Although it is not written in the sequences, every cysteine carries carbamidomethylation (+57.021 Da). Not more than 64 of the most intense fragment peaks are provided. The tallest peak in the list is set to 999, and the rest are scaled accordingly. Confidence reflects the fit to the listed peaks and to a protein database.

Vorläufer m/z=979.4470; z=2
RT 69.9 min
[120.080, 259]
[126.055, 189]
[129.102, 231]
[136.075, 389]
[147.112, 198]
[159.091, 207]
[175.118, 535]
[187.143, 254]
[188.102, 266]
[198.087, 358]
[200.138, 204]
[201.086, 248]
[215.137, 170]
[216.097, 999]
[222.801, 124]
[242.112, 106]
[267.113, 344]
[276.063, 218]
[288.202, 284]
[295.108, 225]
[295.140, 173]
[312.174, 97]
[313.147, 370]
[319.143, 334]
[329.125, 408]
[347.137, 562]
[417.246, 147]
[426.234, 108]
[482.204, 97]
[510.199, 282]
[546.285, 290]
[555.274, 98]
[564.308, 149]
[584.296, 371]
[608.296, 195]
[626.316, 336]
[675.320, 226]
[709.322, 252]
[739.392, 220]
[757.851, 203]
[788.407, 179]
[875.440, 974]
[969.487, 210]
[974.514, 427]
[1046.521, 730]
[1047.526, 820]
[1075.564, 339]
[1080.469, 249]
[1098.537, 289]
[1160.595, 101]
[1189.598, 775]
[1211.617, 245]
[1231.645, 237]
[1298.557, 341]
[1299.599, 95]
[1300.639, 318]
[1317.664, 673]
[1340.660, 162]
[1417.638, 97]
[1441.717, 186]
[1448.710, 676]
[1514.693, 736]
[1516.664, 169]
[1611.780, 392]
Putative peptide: NTMYMQNTVSLEEELR (very high)
Mods: none; Elemental formula: C81H132N22O30S2; Precursor mass error: -6.5 ppm; Matched intensity: 52%; Cleavages seen: 14 of 15; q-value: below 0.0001; Protein match: Protein Hook homolog 3 (Hook3, Q8BUK6); Residues: 344-359; Organism: Mus musculus; Neutral mass: 1956.879 Da
Ion assignments:
175.118  y(1)+
288.202  y(2)+
417.246  y(3)+
546.285  y(4)+
675.320  y(5)+
788.407  y(6)+
875.440  y(7)+
974.514  y(8)+
1075.564  y(9)+
1189.598  y(10)+
1317.664  y(11)+
1448.710  y(12)+
1611.780  y(13)+
216.097  b(2)+
347.137  b(3)+
510.199  b(4)+
1300.639  y(11)-NH3+
198.087  b(2)-H2O+
329.125  b(3)-H2O+
188.102  a(2)+
319.143  a(3)+
482.204  a(4)+
267.113  internal MY-CO
295.108  internal MY
136.075  Imm-Y

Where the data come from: The material is from Mus musculus. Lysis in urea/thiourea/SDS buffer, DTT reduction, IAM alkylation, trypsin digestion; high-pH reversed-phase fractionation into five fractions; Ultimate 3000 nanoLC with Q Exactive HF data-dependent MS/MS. Sample details: material: male germ cells; fraction: fraction 1. Peptides were generated by digestion with trypsin. The measurements used Q Exactive HF as the mass spectrometer and HCD for fragmentation.